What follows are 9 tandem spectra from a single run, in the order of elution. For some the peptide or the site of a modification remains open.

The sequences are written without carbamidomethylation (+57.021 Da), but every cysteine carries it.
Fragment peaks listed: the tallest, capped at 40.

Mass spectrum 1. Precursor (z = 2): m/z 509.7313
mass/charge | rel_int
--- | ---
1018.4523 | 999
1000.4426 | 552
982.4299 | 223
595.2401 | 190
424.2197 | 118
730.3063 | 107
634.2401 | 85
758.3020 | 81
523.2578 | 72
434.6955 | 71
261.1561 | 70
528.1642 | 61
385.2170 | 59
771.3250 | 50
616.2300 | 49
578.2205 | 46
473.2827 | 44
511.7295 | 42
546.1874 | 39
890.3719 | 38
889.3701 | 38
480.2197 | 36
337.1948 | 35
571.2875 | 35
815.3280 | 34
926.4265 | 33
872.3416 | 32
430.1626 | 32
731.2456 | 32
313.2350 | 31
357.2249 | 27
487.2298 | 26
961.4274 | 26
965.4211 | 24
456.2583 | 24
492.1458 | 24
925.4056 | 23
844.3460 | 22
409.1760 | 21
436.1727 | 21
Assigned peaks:
261.1561	y3
424.2197	y4
634.2401	y6
385.2170	b3
456.2583	b4
595.2401	b5
758.3020	b6
815.3280	b7
872.3416	b8
546.1874	y5-NH3
616.2300	y6-H2O
731.2456	y7-H2O
844.3460	y8-H2O
578.2205	b5-NH3
357.2249	a3
730.3063	a6
1018.4523	parent
Peptide matches:
#1 RLDADYGGK + an aluminium ion in place of three protons (+23.958 Da) (site open) | 90%

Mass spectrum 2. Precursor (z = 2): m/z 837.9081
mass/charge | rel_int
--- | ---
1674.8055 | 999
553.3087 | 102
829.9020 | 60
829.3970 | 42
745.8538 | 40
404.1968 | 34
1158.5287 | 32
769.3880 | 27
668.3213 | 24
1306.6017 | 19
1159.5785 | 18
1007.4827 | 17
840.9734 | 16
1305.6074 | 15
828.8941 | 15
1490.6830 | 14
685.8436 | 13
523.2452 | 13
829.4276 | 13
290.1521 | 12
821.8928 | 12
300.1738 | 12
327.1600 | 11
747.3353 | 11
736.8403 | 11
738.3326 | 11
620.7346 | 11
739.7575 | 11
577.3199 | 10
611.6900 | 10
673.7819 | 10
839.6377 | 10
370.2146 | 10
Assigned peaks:
553.3087	y4
769.3880	y6
1158.5287	y10
1305.6074	y11
1490.6830	y13
745.8538	y13^2
370.2146	b4
1007.4827	b10
736.8403	y13-H2O^2
828.8941	parent-H2O^2
829.3970	parent-NH3^2
1674.8055	parent
829.9020	parent-NH3^2 M+1
1306.6017	y11 M+1
Peptide matches:
#1 AINAFSNSTTN(+0.98)SYKR | 85%
Elemental formula: C71H111N21O26
Bonds covered: 6 of 14
Protein match: Glutamine synthetase (glnA, A0A0H3C9D7)
Residues: 308-322
Order taken from the database: A1-I2, N3-A4, S6-T9, S12-R15

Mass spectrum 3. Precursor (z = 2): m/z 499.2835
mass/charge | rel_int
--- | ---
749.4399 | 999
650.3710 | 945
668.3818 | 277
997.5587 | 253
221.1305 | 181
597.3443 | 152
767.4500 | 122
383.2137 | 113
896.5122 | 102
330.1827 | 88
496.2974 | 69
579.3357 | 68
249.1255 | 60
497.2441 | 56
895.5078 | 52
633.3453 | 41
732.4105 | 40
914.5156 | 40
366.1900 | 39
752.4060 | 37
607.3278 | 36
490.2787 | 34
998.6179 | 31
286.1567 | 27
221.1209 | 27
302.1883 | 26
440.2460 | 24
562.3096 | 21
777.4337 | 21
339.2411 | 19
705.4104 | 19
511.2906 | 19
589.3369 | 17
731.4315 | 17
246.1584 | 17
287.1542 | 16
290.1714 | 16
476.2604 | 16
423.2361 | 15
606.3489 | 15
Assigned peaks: -
Peptide matches: none found

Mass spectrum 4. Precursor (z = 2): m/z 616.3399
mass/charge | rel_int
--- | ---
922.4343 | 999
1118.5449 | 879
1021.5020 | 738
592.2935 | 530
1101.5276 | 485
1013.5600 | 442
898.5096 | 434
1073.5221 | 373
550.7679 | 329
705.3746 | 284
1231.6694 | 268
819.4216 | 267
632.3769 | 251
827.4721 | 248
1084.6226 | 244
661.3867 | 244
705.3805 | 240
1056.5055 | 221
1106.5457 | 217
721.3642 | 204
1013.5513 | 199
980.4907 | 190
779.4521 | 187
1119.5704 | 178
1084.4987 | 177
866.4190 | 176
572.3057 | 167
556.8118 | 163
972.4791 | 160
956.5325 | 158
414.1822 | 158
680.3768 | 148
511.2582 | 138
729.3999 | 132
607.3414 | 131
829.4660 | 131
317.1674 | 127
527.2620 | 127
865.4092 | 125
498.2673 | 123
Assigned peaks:
572.3057	y6
827.4721	y8
898.5096	y9
1084.6226	y11
956.5325	b9
1013.5513	b10
556.8118	b11^2
498.2673	b10-H2O^2
607.3414	parent-H2O^2
Peptide matches:
#1 FSVAVRPAQGVT | 99%
Elemental formula: C55H90N16O16
Bonds covered: 7 of 11
Protein match: TonB-dependent receptor (CCNA_01859, A0A0H3C8C8)
Residues: 439-450
Peptide ends: one end was not made by the enzyme
Order taken from the database: S2-V3, V5-R6, P7-Q9

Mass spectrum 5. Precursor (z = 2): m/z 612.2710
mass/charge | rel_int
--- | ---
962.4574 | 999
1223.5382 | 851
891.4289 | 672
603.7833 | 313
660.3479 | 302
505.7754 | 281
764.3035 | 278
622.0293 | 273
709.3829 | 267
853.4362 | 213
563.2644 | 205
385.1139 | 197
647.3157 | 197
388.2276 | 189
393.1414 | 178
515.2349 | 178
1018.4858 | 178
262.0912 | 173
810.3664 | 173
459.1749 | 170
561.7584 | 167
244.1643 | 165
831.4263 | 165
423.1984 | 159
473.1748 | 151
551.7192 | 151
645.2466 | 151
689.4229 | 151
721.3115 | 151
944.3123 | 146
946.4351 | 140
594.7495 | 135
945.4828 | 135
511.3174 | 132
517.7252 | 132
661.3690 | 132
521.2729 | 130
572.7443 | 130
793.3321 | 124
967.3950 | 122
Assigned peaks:
244.1643	y2
660.3479	y6
891.4289	y8
962.4574	y9
561.7584	y10^2
764.3035	b7
1223.5382	parent
Peptide matches:
#1 TCAACTVTDPK | 99%
Elemental formula: C48H82N14O19S2
Bonds covered: 6 of 10
Protein match: TonB-dependent receptor (CCNA_02048, A0A0H3C9P0)
Residues: 595-605
Peptide ends: one end was not made by the enzyme
Order taken from the database: A4-C5, T6-V7, T8-D9, P10-K11

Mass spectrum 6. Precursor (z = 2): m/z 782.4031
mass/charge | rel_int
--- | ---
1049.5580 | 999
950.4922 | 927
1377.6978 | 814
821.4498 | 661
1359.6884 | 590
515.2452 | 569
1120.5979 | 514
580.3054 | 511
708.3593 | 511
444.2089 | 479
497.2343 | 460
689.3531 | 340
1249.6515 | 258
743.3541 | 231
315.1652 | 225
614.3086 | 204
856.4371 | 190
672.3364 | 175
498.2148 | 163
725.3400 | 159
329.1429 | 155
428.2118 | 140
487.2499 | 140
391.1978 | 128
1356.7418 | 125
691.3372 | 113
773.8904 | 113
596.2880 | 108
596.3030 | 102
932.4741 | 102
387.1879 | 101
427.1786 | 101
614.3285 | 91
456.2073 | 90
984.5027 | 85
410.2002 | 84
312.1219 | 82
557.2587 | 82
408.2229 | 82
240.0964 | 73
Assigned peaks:
408.2229	y3
580.3054	y5
708.3593	y6
821.4498	y7
950.4922	y8
1049.5580	y9
1120.5979	y10
1249.6515	y11
1377.6978	y12
689.3531	y12^2
315.1652	b3
444.2089	b4
515.2452	b5
614.3086	b6
743.3541	b7
856.4371	b8
984.5027	b9
391.1978	y3-NH3
691.3372	y6-NH3
932.4741	y8-H2O
1359.6884	y12-H2O
427.1786	b4-NH3
497.2343	b5-H2O
498.2148	b5-NH3
596.3030	b6-H2O
725.3400	b7-H2O
487.2499	a5
773.8904	parent-NH3^2
329.1429	int(QEA)
428.2118	int(VQEA)
Peptide matches:
#1 SVQEAVELQTAW(+3.99)AK | 90%
Elemental formula: C68H110N18O24
Bonds covered: 9 of 13
Protein match: PHB granule-associated protein, phasin2 (CCNA_02242, A0A0H3CBK2)
Residues: 88-101
Order taken from the database: S1-V2, T10-A11, W12-K14

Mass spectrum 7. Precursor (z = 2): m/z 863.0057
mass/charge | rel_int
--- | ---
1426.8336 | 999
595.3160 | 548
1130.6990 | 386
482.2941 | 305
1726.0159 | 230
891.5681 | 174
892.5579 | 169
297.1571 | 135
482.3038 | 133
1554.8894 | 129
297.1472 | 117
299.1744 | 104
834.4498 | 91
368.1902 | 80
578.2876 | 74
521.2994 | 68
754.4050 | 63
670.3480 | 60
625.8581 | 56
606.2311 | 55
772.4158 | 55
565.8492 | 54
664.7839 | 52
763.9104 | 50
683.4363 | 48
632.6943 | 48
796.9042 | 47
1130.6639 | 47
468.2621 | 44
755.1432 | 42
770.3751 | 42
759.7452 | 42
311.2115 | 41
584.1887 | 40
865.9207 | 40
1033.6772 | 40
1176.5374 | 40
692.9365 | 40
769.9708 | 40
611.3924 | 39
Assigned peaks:
482.2941	y5
891.5681	y9
1130.6990	y12
565.8492	y12^2
1426.8336	y15
1554.8894	y16
299.1744	b3
595.3160	b6
834.4498	b9
578.2876	b6-NH3
297.1571	int(QPA)
368.1902	int(AQPA)
Peptide matches:
#1 AVQPAQPAAPLAKPPVVA | 90%
Elemental formula: C80H133N21O21
Bonds covered: 5 of 17
Protein match: Stalk-specific protein X (stpX, A0A0H3C927)
Residues: 167-184
Peptide ends: one end was not made by the enzyme
Order taken from the database: A1-V2, P4-Q6, P7-A9, P10-K13, P14-A18

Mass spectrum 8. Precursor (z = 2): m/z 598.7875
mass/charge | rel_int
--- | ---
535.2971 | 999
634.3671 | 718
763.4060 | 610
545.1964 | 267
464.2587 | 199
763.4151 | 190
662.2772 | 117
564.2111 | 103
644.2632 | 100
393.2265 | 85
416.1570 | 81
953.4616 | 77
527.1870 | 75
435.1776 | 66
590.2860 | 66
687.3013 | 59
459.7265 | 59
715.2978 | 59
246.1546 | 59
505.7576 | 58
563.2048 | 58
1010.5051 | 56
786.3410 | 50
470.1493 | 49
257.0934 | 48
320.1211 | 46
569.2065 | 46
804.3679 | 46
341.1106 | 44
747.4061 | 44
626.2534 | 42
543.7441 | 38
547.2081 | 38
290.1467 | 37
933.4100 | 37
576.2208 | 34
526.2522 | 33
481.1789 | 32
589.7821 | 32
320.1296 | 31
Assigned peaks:
246.1546	y2
393.2265	y3
464.2587	y4
535.2971	y5
634.3671	y6
763.4060	y7
1010.5051	y9
505.7576	y9^2
563.2048	b5
662.2772	b6
804.3679	b8
416.1570	b4-H2O
545.1964	b5-H2O
644.2632	b6-H2O
715.2978	b7-H2O
786.3410	b8-H2O
933.4100	b9-H2O
589.7821	parent-H2O^2
590.2860	parent-NH3^2
320.1211	int(W(+3.99)E)
Peptide matches:
#1 EGGW(+3.99)EVAAFAR | 90%
Elemental formula: C53H77N15O17
Bonds covered: 7 of 10
Protein match: TonB-dependent receptor (CCNA_02048, A0A0H3C9P0)
Residues: 681-691
Order taken from the database: E1-G2, G3-W4, A10-R11

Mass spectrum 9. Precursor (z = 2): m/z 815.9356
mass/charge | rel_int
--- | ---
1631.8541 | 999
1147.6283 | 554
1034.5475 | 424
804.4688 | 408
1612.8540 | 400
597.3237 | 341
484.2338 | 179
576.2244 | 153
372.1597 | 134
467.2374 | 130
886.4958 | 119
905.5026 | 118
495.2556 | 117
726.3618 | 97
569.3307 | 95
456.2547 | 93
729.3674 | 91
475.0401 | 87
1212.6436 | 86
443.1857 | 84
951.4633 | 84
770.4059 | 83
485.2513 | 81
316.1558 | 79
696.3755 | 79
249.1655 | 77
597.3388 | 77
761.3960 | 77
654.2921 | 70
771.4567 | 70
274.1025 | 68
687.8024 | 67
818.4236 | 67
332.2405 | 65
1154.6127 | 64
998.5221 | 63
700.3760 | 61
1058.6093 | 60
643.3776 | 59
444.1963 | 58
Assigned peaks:
495.2556	y4
804.4688	y7
905.5026	y8
1034.5475	y9
1147.6283	y10
484.2338	b5
597.3237	b6
726.3618	b7
274.1025	int(SGE)
Peptide matches:
#1 PSGEIIETPIVSNFK | 90%
Elemental formula: C74H119N17O24
Bonds covered: 5 of 14
Protein match: DNA-directed RNA polymerase subunit beta' (rpoC, Q9AAU1)
Residues: 746-760
Order taken from the database: P1-I5, P9-V11, S12-K15

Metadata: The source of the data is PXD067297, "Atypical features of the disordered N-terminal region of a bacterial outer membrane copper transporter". Biological source: Caulobacter vibrioides NA1000. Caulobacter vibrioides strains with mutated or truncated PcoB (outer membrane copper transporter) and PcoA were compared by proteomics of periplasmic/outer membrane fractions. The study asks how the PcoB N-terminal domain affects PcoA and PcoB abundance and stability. The sample: strain: NA1000; medium: PYE. The proteins had been digested by trypsin. Instrument = timsTOF Pro.